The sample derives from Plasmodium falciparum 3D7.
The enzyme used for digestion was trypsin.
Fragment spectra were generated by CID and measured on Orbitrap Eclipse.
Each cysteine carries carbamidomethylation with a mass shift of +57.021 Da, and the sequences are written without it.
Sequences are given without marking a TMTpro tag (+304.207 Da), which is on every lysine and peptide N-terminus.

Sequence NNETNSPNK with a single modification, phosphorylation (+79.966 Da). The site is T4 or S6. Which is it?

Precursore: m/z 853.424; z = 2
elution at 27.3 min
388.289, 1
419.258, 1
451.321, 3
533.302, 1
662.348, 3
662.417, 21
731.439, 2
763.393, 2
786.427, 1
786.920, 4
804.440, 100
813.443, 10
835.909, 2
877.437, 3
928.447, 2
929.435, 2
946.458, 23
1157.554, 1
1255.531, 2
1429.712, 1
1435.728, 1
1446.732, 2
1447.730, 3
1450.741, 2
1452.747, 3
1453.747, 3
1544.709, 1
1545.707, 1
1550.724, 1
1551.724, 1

The site that agrees with b4+ at 763.393 and b5+ at 877.437 is S6 and not T4. Site: S6. Peptide: NNETNS(+79.97)PNK.

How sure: high, 99%
Interpreted peaks:
| m/z | ion |
|---|---|
| 419.258 | b1+ |
| 451.321 | y1+ |
| 533.302 | b2+ |
| 662.348 | b3+ |
| 662.417 | y3+ |
| 731.439 | y4-H3PO4+ |
| 763.393 | b4+ |
| 804.440 | precursor-H3PO4++ |
| 877.437 | b5+ |
| 946.458 | b6-H3PO4+ |
| 1157.554 | b8-H3PO4+ |
| 1255.531 | b8+ |